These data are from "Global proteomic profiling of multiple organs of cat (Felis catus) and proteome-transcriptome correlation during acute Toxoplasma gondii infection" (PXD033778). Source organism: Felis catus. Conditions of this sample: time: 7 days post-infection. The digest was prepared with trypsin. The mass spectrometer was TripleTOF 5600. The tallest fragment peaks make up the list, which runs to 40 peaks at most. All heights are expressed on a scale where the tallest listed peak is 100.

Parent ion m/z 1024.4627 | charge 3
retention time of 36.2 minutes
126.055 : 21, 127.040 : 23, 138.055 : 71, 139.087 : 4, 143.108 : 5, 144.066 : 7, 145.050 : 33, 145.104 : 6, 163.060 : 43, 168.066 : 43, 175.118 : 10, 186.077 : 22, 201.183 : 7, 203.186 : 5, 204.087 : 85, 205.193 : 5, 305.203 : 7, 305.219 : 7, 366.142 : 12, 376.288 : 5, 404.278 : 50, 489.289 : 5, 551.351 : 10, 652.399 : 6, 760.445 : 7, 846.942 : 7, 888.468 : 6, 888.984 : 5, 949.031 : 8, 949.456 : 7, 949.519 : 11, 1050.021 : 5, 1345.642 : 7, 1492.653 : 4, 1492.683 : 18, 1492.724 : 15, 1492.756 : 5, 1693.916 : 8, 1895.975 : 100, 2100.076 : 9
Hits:
#1 (itraq8)-VFTFQN(HexNAc2Hex6)YSNLR (confidence 0.90)
PTMs: an iTRAQ 8-plex tag on the N-terminus and an N-glycan of composition HexNAc2Hex6 on N6
Monoisotopic mass: 3070.3695 Da
From protein: VWFA domain-containing protein (COL6A6, A0ABI7ZNB0)
Position in protein: 1156-1166
Taxon: Felis catus
Precursor neutral mass: 3070.366 Da
Order taken from the database: F4-L10
Ions assigned: 1895.975 [Y1], 204.087 [ox HexNAc], 138.055 [ox HexNAc fragment], 404.278 [b1], 168.066 [ox HexNAc-2H2O], 186.077 [ox HexNAc-H2O], 366.142 [ox HexHexNAc], 551.351 [b2], 175.118 [y1], 846.942 [Y0(2+)], 144.066 [ox HexNAc fragment], 652.399 [b3], 376.288 [a1], 1050.021 [Y2(2+)]